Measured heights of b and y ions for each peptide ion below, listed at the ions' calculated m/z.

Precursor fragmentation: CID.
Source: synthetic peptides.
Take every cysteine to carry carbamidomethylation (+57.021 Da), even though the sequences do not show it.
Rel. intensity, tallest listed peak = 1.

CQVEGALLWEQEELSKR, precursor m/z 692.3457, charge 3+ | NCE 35
moz = 195.627, rel = 0.01, assignment = y3 2+
moz = 289.096, rel = 0.10, assignment = b2
moz = 303.214, rel = 0.01, assignment = y2
moz = 381.211, rel = 0.01, assignment = y6 2+
moz = 388.165, rel = 0.06, assignment = b3
moz = 390.246, rel = 0.03, assignment = y3
moz = 445.241, rel = 0.01, assignment = y7 2+
moz = 503.330, rel = 0.01, assignment = y4
moz = 517.208, rel = 0.04, assignment = b4
moz = 574.229, rel = 0.02, assignment = b5
moz = 602.801, rel = 0.37, assignment = y9 2+
moz = 632.373, rel = 0.05, assignment = y5
moz = 645.266, rel = 0.02, assignment = b6
moz = 659.344, rel = 0.11, assignment = y10 2+
moz = 715.886, rel = 0.05, assignment = y11 2+
moz = 751.404, rel = 0.07, assignment = y12 2+
moz = 758.350, rel = 0.03, assignment = b7
moz = 761.415, rel = 0.03, assignment = y6
moz = 779.915, rel = 0.39, assignment = y13 2+
moz = 844.436, rel = 0.55, assignment = y14 2+
moz = 871.434, rel = 0.04, assignment = b8
moz = 889.474, rel = 0.05, assignment = y7
moz = 893.970, rel = 1.00, assignment = y15 2+
moz = 958.000, rel = 0.04, assignment = y16 2+
moz = 1018.516, rel = 0.03, assignment = y8
moz = 1057.514, rel = 0.02, assignment = b9
moz = 1186.556, rel = 0.01, assignment = b10
moz = 1204.596, rel = 0.02, assignment = y9
moz = 1314.615, rel = 0.01, assignment = b11
moz = 1317.680, rel = 0.01, assignment = y10
moz = 1430.764, rel = 0.01, assignment = y11
moz = 1685.784, rel = 0.01, assignment = b14

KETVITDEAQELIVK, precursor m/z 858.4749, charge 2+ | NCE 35
moz = 246.181, rel = 0.02, assignment = y2
moz = 258.145, rel = 0.07, assignment = b2
moz = 359.193, rel = 0.14, assignment = b3
moz = 359.265, rel = 0.14, assignment = y3
moz = 394.213, rel = 0.01, assignment = b7 2+
moz = 458.261, rel = 0.09, assignment = b4
moz = 472.349, rel = 0.13, assignment = y4
moz = 494.253, rel = 0.01, assignment = b9 2+
moz = 522.782, rel = 0.01, assignment = y9 2+
moz = 558.283, rel = 0.01, assignment = b10 2+
moz = 571.345, rel = 0.26, assignment = b5
moz = 573.306, rel = 0.02, assignment = y10 2+
moz = 601.392, rel = 0.07, assignment = y5
moz = 622.804, rel = 0.15, assignment = b11 2+
moz = 629.848, rel = 0.03, assignment = y11 2+
moz = 672.393, rel = 0.13, assignment = b6
moz = 679.346, rel = 0.09, assignment = b12 2+
moz = 679.382, rel = 0.09, assignment = y12 2+
moz = 729.451, rel = 0.11, assignment = y6
moz = 735.888, rel = 0.05, assignment = b13 2+
moz = 785.422, rel = 0.04, assignment = b14 2+
moz = 787.420, rel = 0.31, assignment = b7
moz = 794.427, rel = 0.07, assignment = y14 2+
moz = 800.488, rel = 0.15, assignment = y7
moz = 916.462, rel = 0.08, assignment = b8
moz = 929.530, rel = 0.33, assignment = y8
moz = 987.499, rel = 0.07, assignment = b9
moz = 1044.557, rel = 0.39, assignment = y9
moz = 1115.558, rel = 0.08, assignment = b10
moz = 1145.605, rel = 1.00, assignment = y10
moz = 1244.600, rel = 0.16, assignment = b11
moz = 1258.689, rel = 0.62, assignment = y11
moz = 1357.685, rel = 0.30, assignment = b12
moz = 1357.757, rel = 0.30, assignment = y12
moz = 1458.805, rel = 0.23, assignment = y13
moz = 1470.769, rel = 0.25, assignment = b13
moz = 1569.837, rel = 0.13, assignment = b14
moz = 1587.848, rel = 0.12, assignment = y14

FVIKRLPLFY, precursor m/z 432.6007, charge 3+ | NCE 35
moz = 182.081, rel = 0.22, assignment = y1
moz = 247.144, rel = 0.09, assignment = b2
moz = 322.716, rel = 0.01, assignment = b5 2+
moz = 329.150, rel = 0.07, assignment = y2
moz = 360.228, rel = 0.01, assignment = b3
moz = 379.258, rel = 0.01, assignment = b6 2+
moz = 442.234, rel = 0.01, assignment = y3
moz = 468.787, rel = 0.01, assignment = y7 2+
moz = 484.326, rel = 0.12, assignment = b8 2+
moz = 488.323, rel = 0.01, assignment = b4
moz = 525.329, rel = 0.38, assignment = y8 2+
moz = 539.286, rel = 0.01, assignment = y4
moz = 557.860, rel = 1.00, assignment = b9 2+
moz = 574.863, rel = 0.06, assignment = y9 2+
moz = 644.424, rel = 0.01, assignment = b5
moz = 757.508, rel = 0.01, assignment = b6
moz = 854.561, rel = 0.01, assignment = b7
moz = 936.567, rel = 0.01, assignment = y7
moz = 967.645, rel = 0.01, assignment = b8

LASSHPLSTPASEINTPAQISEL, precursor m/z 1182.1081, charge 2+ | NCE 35
moz = 348.177, rel = 0.01, assignment = y3
moz = 461.261, rel = 0.02, assignment = y4
moz = 496.251, rel = 0.07, assignment = b5
moz = 531.783, rel = 0.01, assignment = b11 2+
moz = 575.299, rel = 0.01, assignment = b12 2+
moz = 589.319, rel = 0.06, assignment = y5
moz = 593.304, rel = 0.01, assignment = b6
moz = 639.820, rel = 0.01, assignment = b13 2+
moz = 660.356, rel = 0.01, assignment = y6
moz = 696.362, rel = 0.02, assignment = b14 2+
moz = 706.388, rel = 0.08, assignment = b7
moz = 753.383, rel = 0.01, assignment = b15 2+
moz = 757.409, rel = 0.89, assignment = y7
moz = 793.420, rel = 0.08, assignment = b8
moz = 803.907, rel = 0.02, assignment = b16 2+
moz = 852.434, rel = 0.01, assignment = b17 2+
moz = 858.457, rel = 0.30, assignment = y8
moz = 887.952, rel = 0.05, assignment = b18 2+
moz = 894.468, rel = 0.29, assignment = b9
moz = 951.981, rel = 0.31, assignment = b19 2+
moz = 972.500, rel = 0.18, assignment = y9
moz = 991.521, rel = 0.17, assignment = b10
moz = 1008.523, rel = 0.79, assignment = b20 2+
moz = 1052.039, rel = 0.11, assignment = b21 2+
moz = 1062.558, rel = 0.17, assignment = b11
moz = 1085.584, rel = 0.14, assignment = y10
moz = 1090.047, rel = 0.22, assignment = y21 2+
moz = 1116.561, rel = 0.40, assignment = b22 2+
moz = 1125.566, rel = 0.05, assignment = y22 2+
moz = 1149.590, rel = 0.07, assignment = b12
moz = 1214.626, rel = 0.02, assignment = y11
moz = 1278.632, rel = 0.25, assignment = b13
moz = 1301.658, rel = 0.07, assignment = y12
moz = 1372.695, rel = 0.01, assignment = y13
moz = 1391.717, rel = 0.47, assignment = b14
moz = 1469.748, rel = 0.29, assignment = y14
moz = 1505.759, rel = 0.34, assignment = b15
moz = 1570.796, rel = 0.08, assignment = y15
moz = 1606.807, rel = 1.00, assignment = b16
moz = 1657.828, rel = 0.04, assignment = y16
moz = 1703.860, rel = 0.02, assignment = b17
moz = 1770.912, rel = 0.01, assignment = y17
moz = 1774.897, rel = 0.11, assignment = b18
moz = 1867.965, rel = 0.04, assignment = y18
moz = 1902.956, rel = 0.05, assignment = b19

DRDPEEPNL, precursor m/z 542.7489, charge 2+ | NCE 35
moz = 246.145, rel = 0.03, assignment = y2
moz = 272.135, rel = 0.02, assignment = b2
moz = 307.132, rel = 0.01, assignment = b5 2+
moz = 343.198, rel = 0.71, assignment = y3
moz = 371.654, rel = 0.01, assignment = b6 2+
moz = 387.162, rel = 0.03, assignment = b3
moz = 420.180, rel = 0.01, assignment = b7 2+
moz = 472.240, rel = 0.05, assignment = y4
moz = 477.202, rel = 0.19, assignment = b8 2+
moz = 601.283, rel = 0.01, assignment = y5
moz = 613.258, rel = 0.09, assignment = b5
moz = 698.336, rel = 0.02, assignment = y6
moz = 742.300, rel = 1.00, assignment = b6
moz = 813.362, rel = 0.04, assignment = y7
moz = 839.353, rel = 0.02, assignment = b7
moz = 953.396, rel = 0.05, assignment = b8
moz = 969.464, rel = 0.01, assignment = y8

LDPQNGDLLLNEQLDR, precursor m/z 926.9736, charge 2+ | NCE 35
moz = 290.146, rel = 0.01, assignment = y2
moz = 326.171, rel = 0.01, assignment = b3
moz = 403.230, rel = 0.01, assignment = y3
moz = 454.230, rel = 0.01, assignment = b4
moz = 531.289, rel = 0.03, assignment = y4
moz = 557.317, rel = 0.01, assignment = y9 2+
moz = 568.273, rel = 0.01, assignment = b5
moz = 625.294, rel = 0.01, assignment = b6
moz = 643.341, rel = 0.01, assignment = y11 2+
moz = 660.331, rel = 0.02, assignment = y5
moz = 700.362, rel = 0.01, assignment = y12 2+
moz = 740.321, rel = 0.02, assignment = b7
moz = 764.392, rel = 0.01, assignment = y13 2+
moz = 774.374, rel = 0.11, assignment = y6
moz = 812.918, rel = 1.00, assignment = y14 2+
moz = 853.405, rel = 0.05, assignment = b8
moz = 870.432, rel = 0.02, assignment = y15 2+
moz = 887.458, rel = 0.11, assignment = y7
moz = 966.489, rel = 0.06, assignment = b9
moz = 1000.542, rel = 0.08, assignment = y8
moz = 1079.573, rel = 0.07, assignment = b10
moz = 1113.626, rel = 0.05, assignment = y9
moz = 1193.616, rel = 0.02, assignment = b11
moz = 1228.653, rel = 0.02, assignment = y10
moz = 1285.675, rel = 0.05, assignment = y11
moz = 1322.659, rel = 0.02, assignment = b12
moz = 1399.718, rel = 0.04, assignment = y12
moz = 1450.717, rel = 0.02, assignment = b13
moz = 1527.776, rel = 0.01, assignment = y13
moz = 1563.801, rel = 0.01, assignment = b14
moz = 1624.829, rel = 0.01, assignment = y14
moz = 1678.828, rel = 0.01, assignment = b15

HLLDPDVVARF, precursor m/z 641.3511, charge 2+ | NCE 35
moz = 251.150, rel = 0.44, assignment = b2
moz = 296.184, rel = 0.01, assignment = y5 2+
moz = 322.187, rel = 0.01, assignment = y2
moz = 346.174, rel = 0.18, assignment = b6 2+
moz = 364.234, rel = 0.06, assignment = b3
moz = 393.224, rel = 0.01, assignment = y3
moz = 395.708, rel = 0.01, assignment = b7 2+
moz = 402.224, rel = 0.01, assignment = y7 2+
moz = 445.243, rel = 0.01, assignment = b8 2+
moz = 479.261, rel = 0.56, assignment = b4
moz = 480.761, rel = 0.01, assignment = b9 2+
moz = 492.293, rel = 0.05, assignment = y4
moz = 516.280, rel = 0.01, assignment = y9 2+
moz = 558.812, rel = 0.41, assignment = b10 2+
moz = 572.822, rel = 0.02, assignment = y10 2+
moz = 576.314, rel = 0.02, assignment = b5
moz = 591.361, rel = 0.18, assignment = y5
moz = 691.341, rel = 0.09, assignment = b6
moz = 706.388, rel = 0.01, assignment = y6
moz = 790.409, rel = 0.04, assignment = b7
moz = 803.441, rel = 1.00, assignment = y7
moz = 889.478, rel = 0.02, assignment = b8
moz = 918.468, rel = 0.28, assignment = y8
moz = 960.515, rel = 0.02, assignment = b9
moz = 1031.552, rel = 0.70, assignment = y9
moz = 1116.616, rel = 0.02, assignment = b10
moz = 1144.636, rel = 0.10, assignment = y10